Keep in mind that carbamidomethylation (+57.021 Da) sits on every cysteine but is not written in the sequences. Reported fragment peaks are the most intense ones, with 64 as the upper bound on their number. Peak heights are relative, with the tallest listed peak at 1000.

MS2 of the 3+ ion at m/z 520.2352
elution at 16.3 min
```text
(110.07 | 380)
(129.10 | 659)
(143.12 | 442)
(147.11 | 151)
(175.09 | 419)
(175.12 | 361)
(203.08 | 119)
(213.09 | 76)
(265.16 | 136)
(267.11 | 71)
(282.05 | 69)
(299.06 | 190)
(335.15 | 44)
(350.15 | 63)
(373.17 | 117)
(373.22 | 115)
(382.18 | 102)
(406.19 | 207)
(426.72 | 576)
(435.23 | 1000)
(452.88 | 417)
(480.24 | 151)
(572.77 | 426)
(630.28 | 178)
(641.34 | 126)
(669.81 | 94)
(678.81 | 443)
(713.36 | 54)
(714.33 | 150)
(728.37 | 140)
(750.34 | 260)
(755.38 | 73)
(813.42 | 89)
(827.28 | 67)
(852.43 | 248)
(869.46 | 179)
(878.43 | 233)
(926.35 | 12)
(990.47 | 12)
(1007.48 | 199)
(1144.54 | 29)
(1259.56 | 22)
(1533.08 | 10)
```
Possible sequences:
* MAPDHEKACIACR	secure
Mass error: -0.8 ppm
Explained intensity: 47%
Assignments:
- immonium H, 110.07
- a2, 175.09
- y1, 175.12
- b2, 203.08
- internal PD, 213.09
- internal HE, 267.11
- y2, 335.15
- internal PDH, 350.15
- y3, 406.19
- y11³⁺, 452.88
- y9²⁺, 572.77
- y10²⁺, 630.28
- y11-H2O²⁺, 669.81
- y11²⁺, 678.81
- y12²⁺, 714.33
- y6, 750.34
- y7, 878.43
- y8, 1007.48
- y9, 1144.54
- y10, 1259.56

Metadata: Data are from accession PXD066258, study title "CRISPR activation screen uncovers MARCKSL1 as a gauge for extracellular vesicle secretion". Species: Homo sapiens. Peptides were produced with trypsin as the protease. The peptide ions were fragmented by HCD.